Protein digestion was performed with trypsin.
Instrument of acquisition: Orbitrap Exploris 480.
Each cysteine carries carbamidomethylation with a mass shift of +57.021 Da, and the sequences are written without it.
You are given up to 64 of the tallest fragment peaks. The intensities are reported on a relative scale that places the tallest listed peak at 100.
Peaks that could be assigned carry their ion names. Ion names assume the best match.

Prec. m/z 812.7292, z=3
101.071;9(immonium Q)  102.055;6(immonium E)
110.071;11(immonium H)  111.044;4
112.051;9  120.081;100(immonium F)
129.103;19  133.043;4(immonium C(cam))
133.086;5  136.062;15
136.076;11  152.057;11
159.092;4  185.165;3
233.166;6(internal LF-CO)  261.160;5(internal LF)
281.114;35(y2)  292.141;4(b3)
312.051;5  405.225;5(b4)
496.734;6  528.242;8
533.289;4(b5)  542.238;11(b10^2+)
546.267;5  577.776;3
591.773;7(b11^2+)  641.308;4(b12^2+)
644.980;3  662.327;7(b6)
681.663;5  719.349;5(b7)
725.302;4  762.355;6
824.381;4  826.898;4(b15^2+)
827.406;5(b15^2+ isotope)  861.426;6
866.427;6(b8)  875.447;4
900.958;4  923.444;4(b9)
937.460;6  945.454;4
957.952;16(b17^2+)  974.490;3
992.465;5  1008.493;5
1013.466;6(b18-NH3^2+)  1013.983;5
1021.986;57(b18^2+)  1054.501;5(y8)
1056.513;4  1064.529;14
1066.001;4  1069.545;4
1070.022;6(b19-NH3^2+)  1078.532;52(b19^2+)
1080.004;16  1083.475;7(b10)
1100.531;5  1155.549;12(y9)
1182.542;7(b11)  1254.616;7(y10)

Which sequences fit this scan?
{"PGHLQEGFGCVVTNRFDQLFD": 0.99}

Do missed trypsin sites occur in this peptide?
Missed cleavages: 1; C-terminal to R15.